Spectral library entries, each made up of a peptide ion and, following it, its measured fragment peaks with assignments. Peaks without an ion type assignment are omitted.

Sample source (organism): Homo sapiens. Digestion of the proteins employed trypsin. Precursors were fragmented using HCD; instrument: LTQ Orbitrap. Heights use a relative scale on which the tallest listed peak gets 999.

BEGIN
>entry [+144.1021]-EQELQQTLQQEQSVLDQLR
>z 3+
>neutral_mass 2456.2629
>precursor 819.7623
Product m/z, norm. int., annotation
145.108, 235, whole tag
175.118, 250, y1
398.248, 198, y3-H2O
402.212, 253, b2
416.262, 435, y3
531.253, 999, b3
531.292, 437, y4
616.342, 216, a4
644.337, 542, b4
644.380, 252, y5
743.436, 311, y6
772.400, 458, b5
830.475, 219, y7
END
How sure: 99%

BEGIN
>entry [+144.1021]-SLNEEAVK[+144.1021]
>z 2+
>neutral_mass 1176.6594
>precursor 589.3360
Product m/z, norm. int., annotation
145.109, 293, whole tag
204.146, 90, a1
232.141, 107, b1
274.188, 51, y1-NH3
291.215, 999, y1
345.225, 45, b2
390.283, 462, y2
431.273, 38, a3
441.253, 15, b3-H2O
459.268, 240, b3
461.320, 451, y3
572.353, 114, y4-H2O
580.332, 155, p-H2O++
580.824, 224, p-NH3++
701.393, 83, y5-H2O
717.353, 143, b5
719.408, 112, y5
788.389, 121, b6
816.425, 16, y6-NH3
833.446, 75, y6
887.455, 54, b7
946.534, 35, y7
END
How sure: 99%